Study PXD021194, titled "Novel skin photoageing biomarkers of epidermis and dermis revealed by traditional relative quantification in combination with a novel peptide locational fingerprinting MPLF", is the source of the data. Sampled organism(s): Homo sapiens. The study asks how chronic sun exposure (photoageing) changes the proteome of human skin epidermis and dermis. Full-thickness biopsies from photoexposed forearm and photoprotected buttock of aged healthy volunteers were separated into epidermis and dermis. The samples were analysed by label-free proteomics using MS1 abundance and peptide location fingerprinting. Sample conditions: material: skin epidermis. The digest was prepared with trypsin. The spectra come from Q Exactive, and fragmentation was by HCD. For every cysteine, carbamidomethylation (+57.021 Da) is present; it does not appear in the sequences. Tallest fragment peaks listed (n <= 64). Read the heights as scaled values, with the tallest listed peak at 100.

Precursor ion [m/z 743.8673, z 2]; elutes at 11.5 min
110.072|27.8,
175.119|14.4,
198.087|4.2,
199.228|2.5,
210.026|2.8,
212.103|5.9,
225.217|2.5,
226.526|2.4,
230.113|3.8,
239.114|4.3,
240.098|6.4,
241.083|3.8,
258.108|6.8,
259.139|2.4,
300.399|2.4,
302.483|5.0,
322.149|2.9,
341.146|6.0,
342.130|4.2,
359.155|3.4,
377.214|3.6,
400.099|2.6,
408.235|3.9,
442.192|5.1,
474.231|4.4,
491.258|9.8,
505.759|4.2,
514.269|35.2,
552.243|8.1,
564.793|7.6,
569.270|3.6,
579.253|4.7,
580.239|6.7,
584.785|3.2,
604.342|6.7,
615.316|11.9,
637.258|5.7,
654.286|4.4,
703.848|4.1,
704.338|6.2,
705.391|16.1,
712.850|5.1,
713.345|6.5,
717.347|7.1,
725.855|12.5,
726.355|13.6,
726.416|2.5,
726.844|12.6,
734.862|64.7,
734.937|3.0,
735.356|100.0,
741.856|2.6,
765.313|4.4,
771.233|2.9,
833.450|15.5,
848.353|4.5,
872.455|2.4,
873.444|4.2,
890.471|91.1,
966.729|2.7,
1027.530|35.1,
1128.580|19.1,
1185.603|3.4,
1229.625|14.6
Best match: QETTHGQTINTTR [very high, 99%]
Mass error: +1.9 ppm | Bond coverage: 10 of 12 | Protein: Filaggrin-2 (FLG2, Q5D862) | Location: 1236-1248 | Species: Homo sapiens | Precursor neutral mass: 1485.720 Da
Peak assignments:
110.072|27.8 "imm H",
175.119|14.4 "y1",
198.087|4.2 "unknown",
199.228|2.5 "unknown",
210.026|2.8 "unknown",
212.103|5.9 "unknown",
225.217|2.5 "unknown",
226.526|2.4 "unknown",
230.113|3.8 "a2",
239.114|4.3 "int TH",
240.098|6.4 "b2-H2O",
241.083|3.8 "b2-NH3",
258.108|6.8 "b2",
259.139|2.4 "y2-NH3",
300.399|2.4 "unknown",
302.483|5.0 "unknown",
322.149|2.9 "unknown",
341.146|6.0 "b3-H2O",
342.130|4.2 "b3-NH3",
359.155|3.4 "b3",
377.214|3.6 "y3",
400.099|2.6 "unknown",
408.235|3.9 "unknown",
442.192|5.1 "unknown",
474.231|4.4 "y4-NH3",
491.258|9.8 "y4",
505.759|4.2 "y9-NH3 2+",
514.269|35.2 "y9 2+",
552.243|8.1 "unknown",
564.793|7.6 "y10 2+",
569.270|3.6 "unknown",
579.253|4.7 "b5-H2O",
580.239|6.7 "b5-NH3",
584.785|3.2 "unknown",
604.342|6.7 "y5",
615.316|11.9 "y11 2+",
637.258|5.7 "b6-NH3",
654.286|4.4 "b6",
703.848|4.1 "unknown",
704.338|6.2 "unknown",
705.391|16.1 "y6",
712.850|5.1 "unknown",
713.345|6.5 "unknown",
717.347|7.1 "unknown",
725.855|12.5 "unknown",
726.355|13.6 "unknown",
726.416|2.5 "unknown",
726.844|12.6 "unknown",
734.862|64.7 "precursor-H2O 2+",
734.937|3.0 "unknown",
735.356|100.0 "precursor-NH3 2+",
741.856|2.6 "unknown",
765.313|4.4 "b7-NH3",
771.233|2.9 "unknown",
833.450|15.5 "y7",
848.353|4.5 "unknown",
872.455|2.4 "y8-H2O",
873.444|4.2 "y8-NH3",
890.471|91.1 "y8",
966.729|2.7 "unknown",
1027.530|35.1 "y9",
1128.580|19.1 "y10",
1185.603|3.4 "unknown",
1229.625|14.6 "y11"